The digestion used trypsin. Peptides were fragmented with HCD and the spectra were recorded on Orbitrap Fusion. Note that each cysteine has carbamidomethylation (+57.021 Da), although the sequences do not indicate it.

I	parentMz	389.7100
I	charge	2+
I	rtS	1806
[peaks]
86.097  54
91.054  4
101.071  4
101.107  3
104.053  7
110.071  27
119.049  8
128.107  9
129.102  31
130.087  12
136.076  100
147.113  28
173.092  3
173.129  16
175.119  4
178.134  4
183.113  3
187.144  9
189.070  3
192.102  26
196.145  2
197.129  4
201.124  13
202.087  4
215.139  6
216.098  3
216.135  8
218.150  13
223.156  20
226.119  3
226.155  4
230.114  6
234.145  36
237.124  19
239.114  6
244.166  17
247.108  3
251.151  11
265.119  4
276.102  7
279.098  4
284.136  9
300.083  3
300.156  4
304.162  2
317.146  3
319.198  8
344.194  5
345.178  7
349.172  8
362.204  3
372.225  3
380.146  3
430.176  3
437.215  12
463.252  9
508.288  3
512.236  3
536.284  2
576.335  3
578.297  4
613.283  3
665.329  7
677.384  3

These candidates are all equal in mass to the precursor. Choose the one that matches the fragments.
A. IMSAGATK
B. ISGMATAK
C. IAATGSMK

Answer: B, ISGMATAK. For the b and y ions, the match counts are 3 for A, 6 for B and 2 for C.

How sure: 99%
Peak identities: imm. L/I (86.097), imm. K (101.107), imm. M (104.053), y1-H2O (129.102), y1-NH3 (130.087), y1 (147.113), a2 (173.129), b2-H2O (183.113), b2 (201.124), y2 (218.150), internal SGM (276.102), y3 (319.198), y4-H2O (372.225), y6 (578.297), y7 (665.329)
Looks chimeric with: VTLTQSK (2+), giving y2 (234.145), y3 (362.204), y4 (463.252), y5 (576.335), y6 (677.384)